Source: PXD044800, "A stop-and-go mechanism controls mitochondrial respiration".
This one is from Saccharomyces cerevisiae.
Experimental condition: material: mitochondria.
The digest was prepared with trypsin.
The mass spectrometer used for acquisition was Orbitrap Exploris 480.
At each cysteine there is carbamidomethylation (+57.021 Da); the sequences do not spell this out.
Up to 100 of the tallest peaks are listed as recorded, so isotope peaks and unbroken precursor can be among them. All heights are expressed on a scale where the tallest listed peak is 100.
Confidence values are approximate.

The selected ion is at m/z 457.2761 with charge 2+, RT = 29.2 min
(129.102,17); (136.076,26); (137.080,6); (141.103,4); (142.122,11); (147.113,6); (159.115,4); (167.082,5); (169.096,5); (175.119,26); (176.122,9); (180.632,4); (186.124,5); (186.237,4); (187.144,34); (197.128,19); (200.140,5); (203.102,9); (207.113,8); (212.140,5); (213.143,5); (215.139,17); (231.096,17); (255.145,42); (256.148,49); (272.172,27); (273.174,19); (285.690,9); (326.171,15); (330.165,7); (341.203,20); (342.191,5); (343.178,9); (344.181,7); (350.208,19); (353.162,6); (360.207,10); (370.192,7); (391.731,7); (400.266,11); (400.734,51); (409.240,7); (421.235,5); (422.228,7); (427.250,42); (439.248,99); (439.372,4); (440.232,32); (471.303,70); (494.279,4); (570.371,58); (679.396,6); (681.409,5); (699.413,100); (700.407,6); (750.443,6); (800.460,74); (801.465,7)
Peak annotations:
mz,ion
175.12,y(1)
272.17,y(2)
400.27,y(3)
471.30,y(4)
570.37,y(5)
285.69,y(5)²⁺
699.41,y(6)
350.21,y(6)²⁺
800.46,y(7)
400.73,y(7)²⁺
215.14,b(2)
255.15,y(2)-NH3
681.41,y(6)-H2O
341.20,y(6)-H2O²⁺
391.73,y(7)-H2O²⁺
197.13,b(2)-H2O
326.17,b(3)-H2O
187.14,a(2)
200.14,AK internal
203.10,TE-CO internal
231.10,TE internal
330.17,TEV internal
801.47,y(7) isotope
Peptide: ITEVAKPR
Confidence in the match: very strong, 99%
Could also be: none
Modified residues: none
Chemical formula: C40H72N12O12
Calculated monoisotopic mass: 912.5393 Da
Explained intensity: 59%
Cleavages seen: 7 of 7
Precursor neutral mass: 912.538 Da